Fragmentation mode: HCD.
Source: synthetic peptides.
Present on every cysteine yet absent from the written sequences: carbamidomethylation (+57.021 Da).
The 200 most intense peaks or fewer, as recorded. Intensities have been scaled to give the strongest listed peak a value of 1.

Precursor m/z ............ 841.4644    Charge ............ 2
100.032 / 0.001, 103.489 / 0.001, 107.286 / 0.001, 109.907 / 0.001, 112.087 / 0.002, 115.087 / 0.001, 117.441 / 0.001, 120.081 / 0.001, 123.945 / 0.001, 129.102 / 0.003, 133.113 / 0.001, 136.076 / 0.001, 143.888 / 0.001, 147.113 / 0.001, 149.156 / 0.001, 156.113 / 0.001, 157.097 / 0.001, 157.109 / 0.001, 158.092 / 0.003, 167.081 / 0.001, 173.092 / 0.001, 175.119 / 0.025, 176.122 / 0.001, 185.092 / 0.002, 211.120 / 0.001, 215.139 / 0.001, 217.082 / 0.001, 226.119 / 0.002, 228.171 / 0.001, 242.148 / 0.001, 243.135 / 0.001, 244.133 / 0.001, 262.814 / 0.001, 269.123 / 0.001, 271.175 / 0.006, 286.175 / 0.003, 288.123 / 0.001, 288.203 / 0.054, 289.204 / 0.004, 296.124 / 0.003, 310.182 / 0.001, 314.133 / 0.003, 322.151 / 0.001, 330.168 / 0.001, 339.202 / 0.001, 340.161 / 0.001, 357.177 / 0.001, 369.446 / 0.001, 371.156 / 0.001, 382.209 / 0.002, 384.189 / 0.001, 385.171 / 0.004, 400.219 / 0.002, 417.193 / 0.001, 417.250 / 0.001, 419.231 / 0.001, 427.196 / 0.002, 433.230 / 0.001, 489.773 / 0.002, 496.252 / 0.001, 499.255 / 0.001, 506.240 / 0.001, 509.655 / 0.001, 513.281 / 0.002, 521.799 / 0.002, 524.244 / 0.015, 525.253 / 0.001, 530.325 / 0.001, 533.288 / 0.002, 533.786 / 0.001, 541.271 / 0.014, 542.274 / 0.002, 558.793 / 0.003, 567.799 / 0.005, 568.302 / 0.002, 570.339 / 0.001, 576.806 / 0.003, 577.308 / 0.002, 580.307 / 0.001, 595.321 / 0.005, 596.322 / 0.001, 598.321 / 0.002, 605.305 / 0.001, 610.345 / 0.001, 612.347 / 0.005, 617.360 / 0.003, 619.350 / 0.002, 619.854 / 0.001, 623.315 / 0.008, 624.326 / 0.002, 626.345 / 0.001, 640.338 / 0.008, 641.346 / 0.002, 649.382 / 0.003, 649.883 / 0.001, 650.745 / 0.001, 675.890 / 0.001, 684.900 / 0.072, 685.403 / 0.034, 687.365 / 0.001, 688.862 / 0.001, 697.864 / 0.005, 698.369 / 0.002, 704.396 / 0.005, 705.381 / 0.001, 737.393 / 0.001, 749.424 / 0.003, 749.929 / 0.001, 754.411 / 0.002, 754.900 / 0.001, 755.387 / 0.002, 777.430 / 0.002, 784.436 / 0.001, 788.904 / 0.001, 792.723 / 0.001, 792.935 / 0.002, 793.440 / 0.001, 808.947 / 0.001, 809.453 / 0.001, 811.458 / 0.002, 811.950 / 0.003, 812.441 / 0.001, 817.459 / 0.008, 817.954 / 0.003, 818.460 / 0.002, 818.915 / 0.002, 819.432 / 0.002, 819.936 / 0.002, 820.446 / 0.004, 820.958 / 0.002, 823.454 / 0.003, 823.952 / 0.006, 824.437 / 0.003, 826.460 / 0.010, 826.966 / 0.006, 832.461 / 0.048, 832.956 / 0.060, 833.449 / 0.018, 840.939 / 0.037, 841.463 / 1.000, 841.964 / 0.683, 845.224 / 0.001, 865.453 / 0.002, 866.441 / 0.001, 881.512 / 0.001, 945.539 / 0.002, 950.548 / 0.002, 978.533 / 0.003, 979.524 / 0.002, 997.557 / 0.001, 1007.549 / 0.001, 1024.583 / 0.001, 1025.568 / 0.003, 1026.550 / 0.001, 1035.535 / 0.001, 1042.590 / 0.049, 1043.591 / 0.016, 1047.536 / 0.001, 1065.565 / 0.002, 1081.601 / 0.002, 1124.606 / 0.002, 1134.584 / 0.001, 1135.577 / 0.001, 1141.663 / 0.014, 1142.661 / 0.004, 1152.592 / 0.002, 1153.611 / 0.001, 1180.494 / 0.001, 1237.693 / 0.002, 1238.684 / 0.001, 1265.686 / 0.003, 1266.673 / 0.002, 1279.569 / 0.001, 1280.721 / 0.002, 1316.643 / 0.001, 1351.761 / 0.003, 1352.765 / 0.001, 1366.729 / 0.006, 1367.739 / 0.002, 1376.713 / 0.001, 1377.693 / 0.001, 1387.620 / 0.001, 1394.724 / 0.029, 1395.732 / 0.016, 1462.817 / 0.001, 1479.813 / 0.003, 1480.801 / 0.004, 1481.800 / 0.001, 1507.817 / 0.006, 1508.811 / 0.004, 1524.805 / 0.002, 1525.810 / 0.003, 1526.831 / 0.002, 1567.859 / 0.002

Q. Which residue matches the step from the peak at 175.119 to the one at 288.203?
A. Measured gap 113.084 versus residue mass 113.084: a match to leucine or isoleucine (L/I).

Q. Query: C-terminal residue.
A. Arginine, R.

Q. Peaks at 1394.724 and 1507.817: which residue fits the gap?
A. Spacing 113.093 -> leucine or isoleucine (L/I), residue mass 113.084.

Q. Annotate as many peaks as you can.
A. 175.12 y1, 288.20 y2, 417.25 y3, 530.33 y4, 617.36 y5, 704.40 y6, 945.54 y8, 1042.59 y9, 521.80 y9 2+, 1141.66 y10, 649.38 y11 2+, 684.90 y12 2+, 749.42 y13 2+, 792.94 y14 2+, 185.09 b2, 314.13 b3, 385.17 b4, 541.27 b5, 640.34 b6, 737.39 b7, 865.45 b8, 433.23 b8 2+, 978.53 b9, 489.77 b9 2+, 1065.57 b10, 533.29 b10 2+, 1152.59 b11, 576.81 b11 2+, 1265.69 b12, 1394.72 b13, 697.86 b13 2+, 1507.82 b14, 754.41 b14 2+, 157.11 y1-H2O, 158.09 y1-NH3, 271.18 y2-NH3, 400.22 y3-NH3, 687.37 y6-NH3, 1024.58 y9-H2O, 1025.57 y9-NH3, 513.28 y9-NH3 2+, 1280.72 y11-NH3, 1351.76 y12-NH3, 675.89 y12-H2O 2+, 1479.81 y13-H2O, 1480.80 y13-NH3, 1567.86 y14-NH3, 784.44 y14-NH3 2+, 167.08 b2-H2O, 296.12 b3-H2O, 524.24 b5-NH3, 623.32 b6-NH3, 1134.58 b11-H2O, 567.80 b11-H2O 2+, 1376.71 b13-H2O, 1377.69 b13-NH3, 688.86 b13-H2O 2+, 157.10 a2, 357.18 a4, 612.35 a6, 950.55 a9, 1124.61 a11, 1237.69 a12, 1366.73 a13, 832.46 p-H2O 2+, 832.96 p-NH3 2+, 841.46 p 2+, 215.14 int LE-CO, 217.08 int SE, 226.12 int PQ, 242.15 int QL, 243.14 int LE, 330.17 int SLE, 339.20 int PQL, 112.09 imm(R-NH3), 176.12 y1 M+1, 289.20 y2 M+1, 525.25 b5-NH3 M+1, 533.79 b10 2+ M+1, 542.27 b5 M+1, 568.30 b11-H2O 2+ M+1, 577.31 b11 2+ M+1, 641.35 b6 M+1, 649.88 y11 2+ M+1, 685.40 y12 2+ M+1, 698.37 b13 2+ M+1, 749.93 y13 2+ M+1, 793.44 y14 2+ M+1, 841.96 p 2+ M+1, 1043.59 y9 M+1, 1142.66 y10 M+1, 1352.77 y12-NH3 M+1, 1367.74 a13 M+1, 1395.73 b13 M+1, 1481.80 y13-NH3 M+1, 1508.81 b14 M+1

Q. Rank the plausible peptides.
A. PSEARVPQLSSLELR
Estimated confidence: firm, 99%
Lower-ranked matches: none